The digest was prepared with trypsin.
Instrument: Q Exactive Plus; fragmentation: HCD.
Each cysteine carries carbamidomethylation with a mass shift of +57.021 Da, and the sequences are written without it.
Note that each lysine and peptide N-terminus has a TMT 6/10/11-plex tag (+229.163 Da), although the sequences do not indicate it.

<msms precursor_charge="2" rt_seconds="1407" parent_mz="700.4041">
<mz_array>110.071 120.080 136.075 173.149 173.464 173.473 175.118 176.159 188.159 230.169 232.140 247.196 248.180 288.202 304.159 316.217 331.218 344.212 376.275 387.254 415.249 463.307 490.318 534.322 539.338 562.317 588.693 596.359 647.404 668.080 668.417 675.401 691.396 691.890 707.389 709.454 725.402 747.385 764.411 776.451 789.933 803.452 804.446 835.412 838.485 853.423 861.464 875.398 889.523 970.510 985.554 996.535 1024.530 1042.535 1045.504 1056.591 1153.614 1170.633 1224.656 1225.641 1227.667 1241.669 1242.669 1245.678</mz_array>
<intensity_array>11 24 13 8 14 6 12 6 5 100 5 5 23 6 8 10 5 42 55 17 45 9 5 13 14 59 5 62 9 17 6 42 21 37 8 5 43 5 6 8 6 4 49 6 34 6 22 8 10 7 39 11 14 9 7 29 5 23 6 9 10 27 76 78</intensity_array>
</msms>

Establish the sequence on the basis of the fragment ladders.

The precursor, m/z 700.4041 with charge state 2+, has neutral mass 1398.794 Da.

Start at 19.018 (water plus a proton) and follow the y series from the C-terminus:
y1 376.275: +357.257 = K(+229.16)
y2 539.338: +163.063 = Y
y3 596.359: +57.021 = G
y4 725.402: +129.043 = E
y5 838.485: +113.083 = L/I
y6 985.554: +147.069 = F
y7 1056.591: +71.037 = A
Last y ion to whole peptide (MH+): 343.21 = N with the terminal +229.16

b series, read from the N-terminus, starting from a proton (1.007):
b1 344.212: +343.205 = N with the terminal +229.16
b2 415.249: +71.037 = A
b3 562.317: +147.068 = F
b4 675.401: +113.084 = L/I
b5 804.446: +129.045 = E
b6 861.464: +57.018 = G
b7 1024.530: +163.066 = Y
(MH+ - H2O) less the final b ion: 357.26 = K(+229.16)

The peptide in the match is NAFLEGYK, at 1398.791 Da by calculation. The steps do not tell L from I, so the letters chosen there are not shown by the ladders.

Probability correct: 99%
Ions assigned:
mz,ion
230.17,intact tag
596.36,y3
562.32,b3
376.28,y1
804.45,b5
415.25,b2
725.40,y4
344.21,b1
675.40,b4
985.55,y6
691.89,prec-NH3++
838.49,y5
1056.59,y7
120.08,imm(F)
861.46,b6
691.40,prec-H2O++
387.25,a2
539.34,y2
1024.53,b7
534.32,a3
136.08,imm(Y)
996.54,a7
316.22,a1
647.40,a4
707.39,y4-H2O
776.45,a5